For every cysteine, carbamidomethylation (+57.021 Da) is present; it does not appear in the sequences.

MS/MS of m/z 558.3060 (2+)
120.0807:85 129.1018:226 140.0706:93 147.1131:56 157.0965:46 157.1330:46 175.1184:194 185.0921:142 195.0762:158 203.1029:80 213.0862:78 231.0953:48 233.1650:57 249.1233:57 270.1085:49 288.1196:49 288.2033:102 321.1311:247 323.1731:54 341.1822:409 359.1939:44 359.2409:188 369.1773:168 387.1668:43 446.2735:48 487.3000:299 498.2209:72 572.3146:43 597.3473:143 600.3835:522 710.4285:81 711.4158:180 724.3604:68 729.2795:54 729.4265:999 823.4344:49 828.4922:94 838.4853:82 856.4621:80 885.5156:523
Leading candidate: ETGVELQALR
Confidence: almost certain
Chemical formula: C47H82N14O17 | Theoretical neutral mass: 1114.5982 Da | Intensity explained: 65% | Protein: Exopolyphosphatase 1 (ppx1, P9WHV5) | Precursor neutral mass: 1114.597 Da
Labelled peaks:
175.12: y1+
288.20: y2+
359.24: y3+
487.30: y4+
600.38: y5+
729.43: y6+
828.49: y7+
885.52: y8+
231.10: b2+
288.12: b3+
711.42: y6-H2O+
213.09: b2-H2O+
270.11: b3-H2O+
369.18: b4-H2O+
498.22: b5-H2O+
203.10: a2+
129.10: int(GV-CO)
157.10: int(GV)

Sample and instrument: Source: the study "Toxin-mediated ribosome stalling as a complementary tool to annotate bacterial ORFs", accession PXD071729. In terms of species, the sample is from Mycobacterium tuberculosis H37Rv. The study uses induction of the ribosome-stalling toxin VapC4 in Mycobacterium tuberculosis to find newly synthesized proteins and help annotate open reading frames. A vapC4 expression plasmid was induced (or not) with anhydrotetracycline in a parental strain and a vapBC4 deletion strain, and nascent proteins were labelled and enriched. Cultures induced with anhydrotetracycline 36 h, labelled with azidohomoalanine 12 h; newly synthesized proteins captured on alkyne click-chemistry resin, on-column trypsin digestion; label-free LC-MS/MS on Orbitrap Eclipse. The digestion used trypsin. Acquisition was done on Orbitrap Eclipse.